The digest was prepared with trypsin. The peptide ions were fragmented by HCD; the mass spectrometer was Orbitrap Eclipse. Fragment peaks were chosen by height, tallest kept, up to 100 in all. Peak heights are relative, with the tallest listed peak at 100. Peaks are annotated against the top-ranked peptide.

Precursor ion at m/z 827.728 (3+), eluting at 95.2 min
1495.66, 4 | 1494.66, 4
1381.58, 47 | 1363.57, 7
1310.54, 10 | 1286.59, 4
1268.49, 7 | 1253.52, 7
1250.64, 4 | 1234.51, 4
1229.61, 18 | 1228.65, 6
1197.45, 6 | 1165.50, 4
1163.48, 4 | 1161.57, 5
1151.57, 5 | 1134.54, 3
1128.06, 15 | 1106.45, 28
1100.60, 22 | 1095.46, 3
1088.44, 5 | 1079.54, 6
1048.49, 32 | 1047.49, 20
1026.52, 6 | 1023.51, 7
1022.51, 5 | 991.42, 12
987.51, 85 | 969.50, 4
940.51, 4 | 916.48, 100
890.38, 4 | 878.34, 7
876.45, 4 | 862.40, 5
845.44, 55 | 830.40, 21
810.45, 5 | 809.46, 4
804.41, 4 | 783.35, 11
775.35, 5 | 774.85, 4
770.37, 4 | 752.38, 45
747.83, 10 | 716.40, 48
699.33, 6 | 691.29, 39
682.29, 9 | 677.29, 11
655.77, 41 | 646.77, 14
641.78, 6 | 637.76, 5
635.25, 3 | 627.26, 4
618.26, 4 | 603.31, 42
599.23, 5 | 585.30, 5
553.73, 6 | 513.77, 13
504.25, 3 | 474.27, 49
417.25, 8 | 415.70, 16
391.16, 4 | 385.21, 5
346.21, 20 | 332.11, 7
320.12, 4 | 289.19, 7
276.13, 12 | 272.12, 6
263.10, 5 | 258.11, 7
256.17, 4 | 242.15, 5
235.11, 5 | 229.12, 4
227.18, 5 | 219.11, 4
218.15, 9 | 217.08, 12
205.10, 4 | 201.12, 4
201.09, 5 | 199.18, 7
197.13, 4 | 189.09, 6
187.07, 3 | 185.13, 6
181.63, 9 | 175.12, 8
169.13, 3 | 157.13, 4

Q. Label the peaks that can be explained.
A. y2 +AK at 218.15, y3 +A at 289.19, y4 +G at 346.21, y5 +A at 417.25, y6 +G at 474.27, y7 +E at 603.31, y8 +I at 716.40, y9 +E at 845.44, y10 +A at 916.48, y11 +A at 987.51, y12 +L at 1100.60, y14 +GA at 1228.65, b2 +SE at 217.08, b3 +D at 332.11, b8 at 878.34, b9 +I at 991.42, b10 +D at 1106.45, b10(2+) at 553.73, b11 +F at 1253.52, b11(2+) at 627.26, b12 +G at 1310.54, b12(2+) at 655.77, b13 +A at 1381.58, b13(2+) at 691.29, b14 +L at 1494.66, b14(2+) at 747.83, b15(2+) +A at 783.35, y2-NH3 at 201.12, y7-H2O at 585.30, y11-H2O at 969.50, y21-NH3(2+) at 1023.51, b10-H2O at 1088.44, b11-H2O(2+) at 618.26, b12-H2O(2+) at 646.77, b13-H2O at 1363.57, b13-H2O(2+) at 682.29, a2 at 189.09, internal-AL-CO at 157.13, internal-AL at 185.13, internal-EG at 187.07, internal-AE at 201.09, internal-FG at 205.10, internal-DI at 229.12, internal-DF-CO at 235.11, internal-GAL at 242.15, internal-ALA at 256.17, internal-EGA at 258.11, internal-DF at 263.10, internal-AAE at 272.12, internal-FGA at 276.13, internal-DFG at 320.12, internal-LAAE at 385.21, internal-DFGA at 391.16, b14 iso1 at 1495.66

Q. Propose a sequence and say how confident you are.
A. SEDSTKDDIDFGALAAEIEGAGAAK [secure]

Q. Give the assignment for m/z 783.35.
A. The peak at m/z 783.35 belongs to b15(2+), i.e. the first 15 residues (SEDSTKDDIDFGALA), charge 2+.